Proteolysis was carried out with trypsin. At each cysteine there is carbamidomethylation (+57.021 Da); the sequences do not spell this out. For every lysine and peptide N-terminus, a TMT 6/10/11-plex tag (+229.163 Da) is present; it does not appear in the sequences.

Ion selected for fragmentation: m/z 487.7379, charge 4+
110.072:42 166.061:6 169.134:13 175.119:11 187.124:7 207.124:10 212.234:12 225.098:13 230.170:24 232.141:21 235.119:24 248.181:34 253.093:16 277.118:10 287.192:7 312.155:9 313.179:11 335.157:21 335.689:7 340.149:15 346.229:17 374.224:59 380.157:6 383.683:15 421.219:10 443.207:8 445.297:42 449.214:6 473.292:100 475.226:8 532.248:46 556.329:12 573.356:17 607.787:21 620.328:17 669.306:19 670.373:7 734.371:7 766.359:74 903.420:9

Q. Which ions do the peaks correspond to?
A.
H immonium	110.072
y1+	175.119
int(HP-CO)	207.124
int(DH-CO)	225.098
cleaved tag	230.170
y2+	232.141
int(HP)	235.119
int(DH)	253.093
b1+	287.192
int(PVD)	312.155
y7++	335.157
y10+++	340.149
a2+	346.229
b2+	374.224
y8++	383.683
y9-H2O++	443.207
a3+	445.297
int(PVDH)	449.214
b3+	473.292
y5+	475.226
y6+	532.248
b4-CH4SO+	556.329
y12++	607.787
b4+	620.328
y7+	669.306
b5-CH4SO+	670.373
b5+	734.371
y8+	766.359
y9+	903.420

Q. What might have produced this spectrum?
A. GSVM(ox)NPVDHPHGGGEGR
Reliability: 99%